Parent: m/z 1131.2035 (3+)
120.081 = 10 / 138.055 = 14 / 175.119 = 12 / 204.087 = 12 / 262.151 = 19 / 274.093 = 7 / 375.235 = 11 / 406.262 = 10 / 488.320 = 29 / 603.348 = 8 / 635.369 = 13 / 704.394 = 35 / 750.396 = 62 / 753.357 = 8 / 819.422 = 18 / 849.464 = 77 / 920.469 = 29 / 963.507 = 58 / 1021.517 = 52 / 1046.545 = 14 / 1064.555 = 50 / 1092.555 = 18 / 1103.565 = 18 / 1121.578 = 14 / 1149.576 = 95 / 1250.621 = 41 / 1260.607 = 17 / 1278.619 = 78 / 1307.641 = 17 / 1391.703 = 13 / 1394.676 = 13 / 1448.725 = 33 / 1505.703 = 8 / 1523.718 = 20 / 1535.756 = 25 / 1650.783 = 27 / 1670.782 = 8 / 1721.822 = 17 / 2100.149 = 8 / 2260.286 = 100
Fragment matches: 175.119 [y1], 262.151 [y2], 375.235 [y3], 488.320 [y4], 603.348 [y5], 704.394 [y6], 819.422 [y7], 920.469 [y8], 1021.517 [y9], 1092.555 [y10], 1149.576 [y11], 1278.619 [y12], 1391.703 [y13], 1448.725 [y14], 1535.756 [y15], 1650.783 [y16], 1721.822 [y17], 406.262 [b1], 635.369 [b3], 750.396 [b4], 849.464 [b5], 963.507 [b6], 1064.555 [b7], 1121.578 [b8], 1250.621 [b9], 1307.641 [b10], 1394.676 [b11], 1523.718 [b12], 1670.782 [b13], 1260.607 [y12-H2O], 1046.545 [b7-H2O], 1103.565 [b8-H2O], 1505.703 [b12-H2O], 120.081 [immonium F]
First choice: (+304.21)-TTQDVNTGEGSEFADSGIEGATTDTDLLSR, near certain, 99%
Modified residues: a TMTpro tag on the N-terminus; Molecular formula: C133[13C]7H224N36[15N]2O59; Calculated monoisotopic mass: 3390.5871 Da; Explained intensity: 87%; Bonds covered: 28 of 29; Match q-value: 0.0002; Protein match: TIAM Rac1 associated GEF 1 (Tiam1, A0ABK0LCY7); Taxon: Rattus norvegicus; Precursor neutral mass: 3390.589 Da; Residues whose order the peaks leave open: T2-Q3

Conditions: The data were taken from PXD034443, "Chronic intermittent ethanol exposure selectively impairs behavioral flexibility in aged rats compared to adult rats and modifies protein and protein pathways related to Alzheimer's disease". In terms of species, the sample is from Rattus norvegicus. Experimental condition: material: hippocampus; time: young adult (8 weeks old at start); tmt mix: ethanol gavage and water gavage rats; fraction: 3. Proteolysis: trypsin. The instrument was Q Exactive HF.